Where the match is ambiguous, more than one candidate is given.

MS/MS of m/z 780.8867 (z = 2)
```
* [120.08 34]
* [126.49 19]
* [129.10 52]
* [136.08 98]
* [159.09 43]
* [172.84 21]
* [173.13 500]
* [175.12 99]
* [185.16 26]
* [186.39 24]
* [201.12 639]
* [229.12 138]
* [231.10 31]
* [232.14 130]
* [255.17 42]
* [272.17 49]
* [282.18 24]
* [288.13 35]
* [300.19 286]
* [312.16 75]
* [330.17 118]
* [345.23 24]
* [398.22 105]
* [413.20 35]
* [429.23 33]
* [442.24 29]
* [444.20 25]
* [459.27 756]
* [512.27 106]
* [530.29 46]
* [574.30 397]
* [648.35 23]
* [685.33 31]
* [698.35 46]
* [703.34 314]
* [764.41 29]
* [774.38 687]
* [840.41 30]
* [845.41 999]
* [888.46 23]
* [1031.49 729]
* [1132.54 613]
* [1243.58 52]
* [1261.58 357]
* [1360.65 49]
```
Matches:
* SLVETWAAEN[Deamidated]NIGR, 98%
Modified residues: deamidation on N10; Elemental formula: C67H105N19O24; Theoretical neutral mass: 1559.7580 Da; Precursor mass error: +0.6 ppm; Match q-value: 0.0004; Neutral mass: 1559.759 Da
Peak assignments: 159.09 [Imm-W]; 173.13 [a2]; 175.12 [y1]; 201.12 [b2]; 229.12 [internal VE]; 231.10 [internal ET]; 232.14 [y2]; 282.18 [b3-H2O]; 288.13 [internal TW]; 300.19 [b3]; 312.16 [internal VET-H2O]; 330.17 [internal VET]; 429.23 [b4]; 442.24 [y4-NH3]; 459.27 [y4]; 512.27 [b5-H2O]; 530.29 [b5]; 574.30 [y5]; 685.33 [y6-H2O]; 698.35 [b6-H2O]; 703.34 [y6]; 774.38 [y7]; 845.41 [y8]; 1031.49 [y9]; 1132.54 [y10]; 1243.58 [y11-H2O]; 1261.58 [y11]; 1360.65 [y12]

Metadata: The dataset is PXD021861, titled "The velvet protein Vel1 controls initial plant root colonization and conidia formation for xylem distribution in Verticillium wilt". The sample material stems from Verticillium dahliae JR2. Sample details: strain: JR2; material: mycelium; medium: potato dextrose medium; time: 72 h growth; extract: GFP-Trap affinity pull-down. Protease used: trypsin. Mass spectrometer used: Q Exactive HF. These are deconvoluted peaks, so an ion of higher charge, the precursor included, can appear at its 1+ m/z.